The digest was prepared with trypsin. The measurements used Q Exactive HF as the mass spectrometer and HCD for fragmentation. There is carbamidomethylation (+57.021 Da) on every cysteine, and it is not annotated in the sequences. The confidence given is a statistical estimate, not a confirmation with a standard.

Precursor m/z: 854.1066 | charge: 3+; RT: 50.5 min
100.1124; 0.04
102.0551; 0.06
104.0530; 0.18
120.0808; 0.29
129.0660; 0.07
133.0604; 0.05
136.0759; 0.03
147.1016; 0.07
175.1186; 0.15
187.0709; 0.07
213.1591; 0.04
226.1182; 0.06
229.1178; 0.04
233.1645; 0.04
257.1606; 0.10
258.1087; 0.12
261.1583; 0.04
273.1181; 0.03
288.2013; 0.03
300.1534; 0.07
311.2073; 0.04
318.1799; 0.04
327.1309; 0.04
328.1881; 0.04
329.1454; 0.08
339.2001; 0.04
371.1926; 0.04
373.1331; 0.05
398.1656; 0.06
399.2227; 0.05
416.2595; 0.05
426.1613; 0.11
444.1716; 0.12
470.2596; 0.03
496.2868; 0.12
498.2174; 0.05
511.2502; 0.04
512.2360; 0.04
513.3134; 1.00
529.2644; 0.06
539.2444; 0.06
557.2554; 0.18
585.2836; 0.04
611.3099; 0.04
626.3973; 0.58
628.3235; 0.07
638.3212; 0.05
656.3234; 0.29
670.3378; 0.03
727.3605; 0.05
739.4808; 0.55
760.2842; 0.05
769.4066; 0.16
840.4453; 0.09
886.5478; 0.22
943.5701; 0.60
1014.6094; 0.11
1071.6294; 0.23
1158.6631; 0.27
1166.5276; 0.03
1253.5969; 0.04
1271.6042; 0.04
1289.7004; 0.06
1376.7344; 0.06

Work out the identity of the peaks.
175.12 (y1) | 288.20 (y2) | 416.26 (y4) | 513.31 (y5) | 257.16 (y5++) | 626.40 (y6) | 739.48 (y7) | 886.55 (y8) | 943.57 (y9) | 1014.61 (y10) | 1071.63 (y11) | 1158.66 (y12) | 1289.70 (y13) | 1376.73 (y14) | 129.07 (b2) | 258.11 (b3) | 329.15 (b4) | 444.17 (b5) | 557.26 (b6) | 656.32 (b7) | 769.41 (b8) | 840.45 (b9) | 1271.60 (b14) | 496.29 (y5-NH3) | 426.16 (b5-H2O) | 539.24 (b6-H2O) | 1253.60 (b14-H2O) | 529.26 (a6) | 187.07 (internal GE) | 213.16 (internal LV) | 226.12 (internal PGA) | 229.12 (internal DL) | 233.16 (internal FI-CO) | 261.16 (internal FI) | 273.12 (internal SGAG) | 300.15 (internal ADL) | 318.18 (internal GFI) | 328.19 (internal DLV) | 339.20 (internal LPGA) | 373.13 (internal GEAD) | 399.22 (internal ADLV) | 102.06 (imm. E) | 104.05 (imm. M) | 120.08 (imm. F)

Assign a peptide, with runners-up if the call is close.
AGEADLVIAGGTESMSGAGFILPGAIR (0.99)

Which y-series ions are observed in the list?
y1, y2, y4, y5, y6, y7, y8, y9, y10, y11, y12, y13 and y14.

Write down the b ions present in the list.
b2, b3, b4, b5, b6, b7, b8, b9 and b14.

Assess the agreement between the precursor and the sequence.
Calc. m/z 854.1074, error -0.9 ppm.